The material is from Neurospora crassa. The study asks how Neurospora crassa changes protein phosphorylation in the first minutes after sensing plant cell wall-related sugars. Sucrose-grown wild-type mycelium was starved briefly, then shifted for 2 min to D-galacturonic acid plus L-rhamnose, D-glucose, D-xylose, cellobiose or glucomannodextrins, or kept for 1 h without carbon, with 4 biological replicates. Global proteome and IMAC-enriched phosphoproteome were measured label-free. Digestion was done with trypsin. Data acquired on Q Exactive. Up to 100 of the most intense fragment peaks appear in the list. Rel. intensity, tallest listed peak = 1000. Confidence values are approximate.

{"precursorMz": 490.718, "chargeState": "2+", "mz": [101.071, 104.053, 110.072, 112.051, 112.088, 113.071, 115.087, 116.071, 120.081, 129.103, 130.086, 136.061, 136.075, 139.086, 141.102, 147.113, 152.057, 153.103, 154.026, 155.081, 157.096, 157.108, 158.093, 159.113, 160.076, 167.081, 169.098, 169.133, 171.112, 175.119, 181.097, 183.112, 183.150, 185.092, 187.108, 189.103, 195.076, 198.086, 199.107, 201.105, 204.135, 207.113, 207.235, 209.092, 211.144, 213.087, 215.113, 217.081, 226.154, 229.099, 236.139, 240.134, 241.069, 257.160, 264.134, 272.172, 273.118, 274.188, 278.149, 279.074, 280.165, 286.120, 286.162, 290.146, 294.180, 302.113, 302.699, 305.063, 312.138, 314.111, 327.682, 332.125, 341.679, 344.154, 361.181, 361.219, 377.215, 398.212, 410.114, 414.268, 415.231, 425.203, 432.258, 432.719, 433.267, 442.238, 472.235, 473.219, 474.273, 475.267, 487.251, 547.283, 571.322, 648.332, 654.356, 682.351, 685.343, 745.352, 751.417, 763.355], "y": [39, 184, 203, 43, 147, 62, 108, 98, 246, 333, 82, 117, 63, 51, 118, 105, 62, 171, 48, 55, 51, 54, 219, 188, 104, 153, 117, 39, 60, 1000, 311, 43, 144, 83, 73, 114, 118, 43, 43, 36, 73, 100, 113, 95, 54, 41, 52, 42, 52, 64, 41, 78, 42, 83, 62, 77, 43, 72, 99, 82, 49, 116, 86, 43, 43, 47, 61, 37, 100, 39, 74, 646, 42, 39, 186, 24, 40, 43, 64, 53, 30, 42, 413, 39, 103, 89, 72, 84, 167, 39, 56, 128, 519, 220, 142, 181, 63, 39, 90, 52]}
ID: MPT(+79.97)PIADR - 99%
Theoretical neutral mass: 979.4198 Da; Intensity explained: 30%; Backbone bonds with an ion: 7 of 7; Protein match: non-specific serine/threonine protein kinase (stk-34, Q7S622); Location: 557-564; Organism: Neurospora crassa; Order taken from the database: none
Matched peaks:
imm(M): 104.053
imm(R-NH3): 112.088
y1-H2O: 157.108
y1-NH3: 158.093
y1: 175.119
a2: 201.105
b2: 229.099
y2-NH3: 273.118
y5^2+: 286.162
y2: 290.146
b3-H3PO4: 312.138
y6-H3PO4^2+: 327.682
y3-NH3: 344.154
y3: 361.181
b3: 410.114
y7^2+: 425.203
y4: 474.273
y5: 571.322
y6-H3PO4: 654.356
y7-H3PO4: 751.417